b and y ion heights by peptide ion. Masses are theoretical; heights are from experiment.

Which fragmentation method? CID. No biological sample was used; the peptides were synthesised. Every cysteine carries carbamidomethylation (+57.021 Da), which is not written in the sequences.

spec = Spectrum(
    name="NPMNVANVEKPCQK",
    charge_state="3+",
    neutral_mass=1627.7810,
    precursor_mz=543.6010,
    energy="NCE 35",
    x=[212.103, 218.105, 266.631, 275.171, 330.679, 343.143, 395.200, 435.202, 444.734, 457.186, 532.255, 537.274, 549.274, 556.255, 586.808, 597.800, 627.292, 643.830, 660.350, 677.816, 709.350, 741.335, 757.876, 789.392, 840.403, 888.461, 969.446, 1002.504, 1073.541, 1097.541, 1354.624],
    intensity=[2, 1, 1, 1, 2, 3, 1, 1, 2, 3, 100, 23, 1, 1, 19, 1, 2, 43, 3, 1, 22, 2, 5, 2, 1, 1, 1, 1, 1, 1, 1],
    annotation=["b2", "y3^2", "y4^2", "y2", "y5^2", "b3", "y6^2", "y3", "y7^2", "b4", "y4", "y9^2", "b10^2", "b5", "y10^2", "b11^2", "b6", "y11^2", "y5", "b12^2", "y12^2", "b7", "y13^2", "y6", "b8", "y7", "b9", "y8", "y9", "b10", "b12"]
)

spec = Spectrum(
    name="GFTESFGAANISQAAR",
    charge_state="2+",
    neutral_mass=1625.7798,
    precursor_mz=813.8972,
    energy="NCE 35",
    x=[246.156, 306.145, 317.193, 435.187, 445.252, 451.246, 522.219, 532.284, 553.291, 596.807, 645.368, 661.328, 669.288, 711.852, 726.309, 759.411, 785.386, 797.346, 830.448, 868.384, 901.485, 958.506, 982.427, 1095.510, 1105.575, 1182.543, 1192.607, 1310.601, 1321.650, 1381.638, 1422.697, 1452.675],
    intensity=[6, 2, 16, 3, 33, 1, 7, 96, 2, 3, 24, 4, 16, 16, 8, 74, 24, 29, 93, 25, 33, 100, 11, 50, 31, 21, 27, 17, 3, 11, 1, 32],
    annotation=["y2", "b3", "y3", "b4", "y4", "y9^2", "b5", "y5", "y11^2", "y12^2", "y6", "y13^2", "b6", "y14^2", "b7", "y7", "y15^2", "b8", "y8", "b9", "y9", "y10", "b10", "b11", "y11", "b12", "y12", "b13", "y13", "b14", "y14", "b15"]
)

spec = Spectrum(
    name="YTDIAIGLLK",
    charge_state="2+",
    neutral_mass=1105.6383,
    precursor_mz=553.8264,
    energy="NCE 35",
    x=[260.197, 265.118, 272.197, 364.257, 373.281, 380.145, 421.771, 430.302, 472.295, 493.229, 543.386, 564.266, 614.424, 677.350, 727.508, 734.372, 842.535, 847.456, 943.582, 960.540],
    intensity=[14, 31, 1, 1, 6, 20, 3, 36, 3, 25, 30, 10, 70, 18, 18, 4, 100, 13, 13, 10],
    annotation=["y2", "b2", "y5^2", "y7^2", "y3", "b3", "y8^2", "y4", "y9^2", "b4", "y5", "b5", "y6", "b6", "y7", "b7", "y8", "b8", "y9", "b9"]
)

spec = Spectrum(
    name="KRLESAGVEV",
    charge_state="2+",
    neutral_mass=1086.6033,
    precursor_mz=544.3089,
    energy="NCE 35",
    x=[247.129, 285.203, 307.685, 343.203, 346.197, 371.714, 398.287, 403.219, 421.248, 474.256, 480.261, 485.769, 527.330, 561.288, 614.362, 685.399, 690.330, 742.421, 803.415, 841.489, 959.516, 970.532],
    intensity=[5, 2, 1, 1, 1, 1, 4, 3, 19, 1, 1, 100, 11, 1, 2, 8, 1, 5, 1, 40, 2, 3],
    annotation=["y2", "b2", "b5^2", "b6^2", "y3", "b7^2", "b3", "y4", "b8^2", "y5", "y9^2", "b9^2", "b4", "y6", "b5", "b6", "y7", "b7", "y8", "b8", "y9", "b9"]
)

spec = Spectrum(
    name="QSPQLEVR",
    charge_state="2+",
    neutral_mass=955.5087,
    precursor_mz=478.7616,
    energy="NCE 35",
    x=[175.119, 216.098, 274.187, 313.151, 322.690, 371.216, 403.230, 414.732, 441.209, 516.314, 554.293, 644.373, 683.336, 741.425, 782.404, 828.457],
    intensity=[18, 13, 49, 2, 1, 100, 51, 2, 1, 26, 1, 2, 4, 47, 2, 1],
    annotation=["y1", "b2", "y2", "b3", "y5^2", "y6^2", "y3", "y7^2", "b4", "y4", "b5", "y5", "b6", "y6", "b7", "y7"]
)

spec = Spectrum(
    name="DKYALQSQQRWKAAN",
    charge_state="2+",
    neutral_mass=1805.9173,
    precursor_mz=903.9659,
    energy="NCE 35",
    x=[244.129, 275.135, 403.230, 407.193, 437.238, 478.230, 501.267, 589.309, 591.314, 609.815, 665.355, 700.873, 702.855, 719.372, 745.410, 766.902, 782.405, 802.421, 806.404, 837.939, 846.452, 873.469, 934.463, 1001.528, 1062.521, 1088.560, 1216.618, 1218.623, 1329.702, 1400.739, 1404.702, 1532.797, 1563.803, 1603.834, 1674.871, 1691.898],
    intensity=[1, 1, 2, 3, 1, 4, 1, 4, 6, 1, 1, 6, 9, 5, 8, 46, 8, 30, 3, 100, 24, 6, 3, 3, 3, 13, 8, 9, 5, 3, 7, 1, 1, 1, 1, 1],
    annotation=["b2", "y3", "y4", "b3", "y7^2", "b4", "y8^2", "y5", "b5", "b10^2", "y11^2", "y12^2", "b11^2", "b6", "y6", "b12^2", "y13^2", "b13^2", "b7", "b14^2", "y14^2", "y7", "b8", "y8", "b9", "y9", "y10", "b10", "y11", "y12", "b11", "b12", "y13", "b13", "b14", "y14"]
)

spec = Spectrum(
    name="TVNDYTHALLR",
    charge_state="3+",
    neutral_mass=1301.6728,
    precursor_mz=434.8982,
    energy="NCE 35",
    x=[175.119, 201.123, 201.147, 288.203, 305.195, 315.166, 355.719, 401.287, 416.185, 430.193, 451.704, 472.324, 494.764, 508.246, 551.786, 593.257, 601.320, 609.383, 710.431, 831.363, 873.494, 902.400, 988.521],
    intensity=[1, 11, 11, 1, 1, 1, 1, 1, 1, 1, 1, 1, 3, 1, 100, 1, 2, 1, 1, 1, 1, 1, 1],
    annotation=["y1", "b2", "y3^2", "y2", "y5^2", "b3", "y6^2", "y3", "b7^2", "b4", "b8^2", "y4", "y8^2", "b9^2", "y9^2", "b5", "y10^2", "y5", "y6", "b7", "y7", "b8", "y8"]
)

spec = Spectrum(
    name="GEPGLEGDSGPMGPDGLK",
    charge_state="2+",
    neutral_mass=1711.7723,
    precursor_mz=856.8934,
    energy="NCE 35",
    x=[260.197, 284.124, 317.218, 341.146, 432.245, 436.221, 454.230, 529.298, 537.250, 583.272, 586.320, 630.282, 640.294, 715.335, 717.360, 755.321, 763.861, 814.413, 828.383, 842.353, 871.434, 899.374, 958.466, 996.427, 1073.493, 1127.467, 1130.515, 1184.489, 1259.557, 1281.542, 1372.641, 1396.568, 1429.663, 1453.590, 1526.716, 1566.674],
    intensity=[1, 1, 2, 1, 1, 1, 2, 1, 1, 4, 3, 1, 1, 1, 1, 5, 100, 3, 3, 2, 3, 1, 5, 1, 1, 2, 8, 1, 5, 1, 1, 1, 1, 1, 1, 1],
    annotation=["y2", "b3", "y3", "b4", "y4", "y9^2", "b5", "y5", "y11^2", "b6", "y6", "y13^2", "b7", "y15^2", "y7", "b8", "y16^2", "y8", "y17^2", "b9", "y9", "b10", "y10", "b11", "y11", "b12", "y12", "b13", "y13", "b14", "y14", "b15", "y15", "b16", "y16", "b17"]
)

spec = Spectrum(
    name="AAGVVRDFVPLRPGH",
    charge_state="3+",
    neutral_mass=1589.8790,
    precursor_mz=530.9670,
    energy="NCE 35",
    x=[156.077, 200.103, 213.098, 277.674, 290.172, 299.171, 310.151, 335.188, 338.698, 388.232, 398.240, 408.722, 458.256, 461.767, 466.252, 506.782, 519.280, 554.341, 563.324, 579.336, 597.331, 641.375, 646.865, 669.368, 676.389, 696.399, 718.412, 724.910, 760.428, 775.457, 816.436, 915.505, 922.526, 1012.557, 1037.553, 1125.641, 1193.654],
    intensity=[1, 1, 1, 1, 1, 2, 3, 1, 79, 3, 1, 15, 17, 3, 4, 3, 5, 3, 1, 6, 2, 7, 19, 6, 100, 4, 10, 57, 6, 2, 26, 27, 1, 1, 1, 1, 1],
    annotation=["y1", "b3", "y2", "b6^2", "y5^2", "b4", "y3", "b7^2", "y6^2", "y7^2", "b5", "b8^2", "b9^2", "y8^2", "y4", "b10^2", "y9^2", "b6", "b11^2", "y5", "y10^2", "b12^2", "y11^2", "b7", "y6", "y12^2", "b14^2", "y13^2", "y14^2", "y7", "b8", "b9", "y8", "b10", "y9", "b11", "y10"]
)

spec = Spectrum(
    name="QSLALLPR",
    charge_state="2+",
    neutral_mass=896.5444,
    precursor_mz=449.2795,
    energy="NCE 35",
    x=[175.119, 216.098, 249.674, 272.172, 285.192, 329.182, 341.734, 385.250, 385.256, 400.219, 498.340, 513.303, 569.377, 626.387, 682.461, 723.440, 769.493],
    intensity=[2, 5, 1, 49, 1, 6, 3, 100, 100, 5, 34, 3, 20, 2, 12, 1, 2],
    annotation=["y1", "b2", "y4^2", "y2", "y5^2", "b3", "y6^2", "y7^2", "y3", "b4", "y4", "b5", "y5", "b6", "y6", "b7", "y7"]
)

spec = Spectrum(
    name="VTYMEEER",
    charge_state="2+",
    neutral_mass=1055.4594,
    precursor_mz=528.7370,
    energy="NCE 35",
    x=[175.119, 201.123, 304.162, 347.147, 364.187, 428.679, 433.204, 479.203, 495.227, 562.247, 624.270, 693.287, 753.312, 856.351, 882.355, 957.398],
    intensity=[1, 21, 5, 2, 5, 39, 8, 7, 5, 24, 4, 30, 2, 100, 2, 9],
    annotation=["y1", "b2", "y2", "y5^2", "b3", "y6^2", "y3", "y7^2", "b4", "y4", "b5", "y5", "b6", "y6", "b7", "y7"]
)

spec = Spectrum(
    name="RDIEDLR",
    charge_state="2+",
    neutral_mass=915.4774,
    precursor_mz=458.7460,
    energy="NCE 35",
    x=[175.119, 272.135, 288.203, 315.148, 323.182, 371.690, 385.219, 403.230, 514.262, 532.273, 629.289, 645.357, 742.373, 760.384],
    intensity=[3, 1, 92, 1, 1, 1, 1, 1, 2, 1, 100, 1, 2, 1],
    annotation=["y1", "b2", "y2", "b5^2", "y5^2", "b6^2", "b3", "y3", "b4", "y4", "b5", "y5", "b6", "y6"]
)

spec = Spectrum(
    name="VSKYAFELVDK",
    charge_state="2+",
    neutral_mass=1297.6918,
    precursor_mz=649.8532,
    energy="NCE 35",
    x=[187.108, 262.140, 275.155, 302.171, 315.203, 361.208, 411.224, 413.211, 469.753, 474.292, 478.266, 492.755, 519.287, 549.303, 556.803, 576.800, 600.319, 603.335, 696.372, 750.403, 821.440, 825.414, 938.498, 984.504, 1037.567, 1112.599, 1152.594, 1199.631],
    intensity=[1, 8, 1, 1, 7, 6, 1, 1, 1, 14, 23, 1, 1, 10, 76, 1, 47, 10, 6, 28, 65, 8, 6, 100, 12, 9, 13, 2],
    annotation=["b2", "y2", "b5^2", "y5^2", "b3", "y3", "y7^2", "b7^2", "b8^2", "y4", "b4", "y8^2", "b9^2", "b5", "y9^2", "b10^2", "y10^2", "y5", "b6", "y6", "y7", "b7", "b8", "y8", "b9", "y9", "b10", "y10"]
)

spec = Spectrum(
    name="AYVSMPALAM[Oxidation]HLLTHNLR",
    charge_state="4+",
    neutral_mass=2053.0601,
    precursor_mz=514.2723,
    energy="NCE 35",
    x=[175.119, 214.122, 235.108, 270.156, 288.203, 289.512, 334.176, 335.198, 377.222, 384.210, 402.246, 421.208, 445.584, 469.263, 501.614, 539.305, 545.294, 551.614, 552.249, 574.304, 575.811, 589.629, 594.781, 607.327, 611.330, 627.323, 640.353, 649.301, 651.323, 661.682, 667.872, 703.390, 720.339, 751.917, 817.437, 833.423, 860.953, 866.521, 992.019],
    intensity=[3, 1, 11, 1, 2, 1, 4, 1, 1, 2, 1, 1, 1, 2, 32, 1, 10, 1, 1, 43, 3, 1, 1, 100, 3, 1, 1, 1, 1, 4, 1, 1, 1, 12, 2, 1, 2, 1, 1],
    annotation=["y1", "y5^3", "b2", "y4^2", "y2", "y7^3", "b3", "y8^3", "y6^2", "y9^3", "y3", "b4", "y11^3", "y12^3", "y13^3", "y4", "y14^3", "b15^3", "b5", "y15^3", "y9^2", "b16^3", "b11^2", "y16^3", "y10^2", "b17^3", "y5", "b6", "b12^2", "y17^3", "y11^2", "y12^2", "b7", "y13^2", "y14^2", "b8", "y15^2", "y7", "y17^2"]
)